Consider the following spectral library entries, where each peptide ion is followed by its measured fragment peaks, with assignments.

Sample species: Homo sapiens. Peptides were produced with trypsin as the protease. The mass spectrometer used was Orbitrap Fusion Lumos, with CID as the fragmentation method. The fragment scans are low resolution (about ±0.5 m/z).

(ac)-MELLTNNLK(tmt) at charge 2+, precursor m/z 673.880
354.12,30;
376.26,100 = y1;
416.16,13 = b3;
446.24,17;
467.25,59;
481.80,24;
489.31,29 = y2;
490.30,13 = y2 13C;
493.37,12;
497.30,19;
513.39,48;
529.26,22 = b4;
546.34,82;
548.29,14;
570.05,57;
594.14,21;
594.93,28;
603.40,32 = y3;
630.26,52 = b5;
642.25,18;
643.32,16;
656.17,20;
665.17,64 = p-H2O^2;
700.44,15 = y4-NH3;
704.40,14;
705.39,14;
717.42,74 = y4;
773.16,21;
818.76,35;
822.80,24;
854.54,21;
858.34,23 = b7;
863.44,14;
880.47,58;
931.59,19 = y6;
971.44,72 = b8;
985.53,34;
986.47,17;
1056.44,13;
1188.68,12
Probability: 98%

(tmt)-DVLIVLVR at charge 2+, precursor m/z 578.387
175.14,17 = y1;
230.15,10;
257.15,9 = y2-NH3;
273.25,5;
274.19,4 = y2;
345.17,39 = b1;
370.22,12 = y3-NH3;
376.36,13;
385.26,13;
387.30,6 = y3;
416.29,9 = a2;
441.84,5;
444.27,23 = b2;
469.27,4 = y4-NH3;
486.32,13 = y4;
511.51,9;
554.42,5;
555.33,5;
557.34,45 = b3;
558.64,5;
560.48,6;
562.37,4;
563.16,6;
566.69,6;
569.40,28 = p-H2O^2;
599.43,17 = y5;
670.43,72 = b4;
679.95,5;
712.54,38 = y6;
713.46,4 = y6 13C;
769.53,100 = b5;
811.64,48 = y7;
882.63,91 = b6;
926.64,22;
981.66,37 = b7;
997.64,32;
998.62,36;
999.64,17;
1000.65,23;
1001.66,30
Probability: 99%

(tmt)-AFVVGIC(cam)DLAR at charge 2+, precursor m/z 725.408
230.17,15;
273.20,9 = a1;
276.06,4;
301.22,21 = b1;
324.11,3;
359.23,53 = y3;
389.18,4;
420.29,10 = a2;
448.28,42 = b2;
474.28,4 = y4;
519.36,12 = a3;
547.38,61 = b3;
617.29,4 = y5-NH3;
618.37,4 = a4;
634.30,11 = y5;
646.41,56 = b4;
679.95,16;
703.48,32 = b5;
704.42,5 = b5 13C;
716.55,14 = p-H2O^2;
747.37,6 = y6;
788.49,5 = a6;
804.43,60 = y7;
816.54,37 = b6;
903.48,61 = y8;
904.43,3 = y8 13C;
976.57,7 = b7;
1002.57,41 = y9;
1091.56,100 = b8;
1092.50,6 = b8 13C;
1149.65,56 = y10;
1150.65,3 = y10 13C;
1204.65,12 = b9;
1220.68,20;
1275.67,16 = b10;
1291.68,25;
1292.67,28;
1293.67,15;
1294.66,19;
1295.64,19
Probability: 99%

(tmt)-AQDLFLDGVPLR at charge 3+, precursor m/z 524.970
304.14,8;
376.26,23;
385.31,100 = y3 or y7^2;
386.23,29;
402.97,52;
417.20,8;
423.21,9;
459.44,100 = b6^2;
460.25,7;
475.37,8;
479.66,18;
484.28,8 = y4;
488.08,13;
516.50,8;
518.11,6;
541.32,37 = y5;
542.33,23;
544.27,13 = b3;
545.61,39 = b8^2;
550.80,6;
579.71,20;
581.20,11;
586.10,15;
594.72,24 = b9^2;
595.36,84;
600.28,9;
601.28,7;
617.29,12;
636.33,13;
656.39,46 = y6;
657.38,63 = b4;
658.35,22 = b4 13C;
700.74,6;
714.43,8;
730.30,6;
769.49,10 = y7;
770.44,10;
787.50,10;
804.40,41 = b5;
805.41,41
Probability: 99%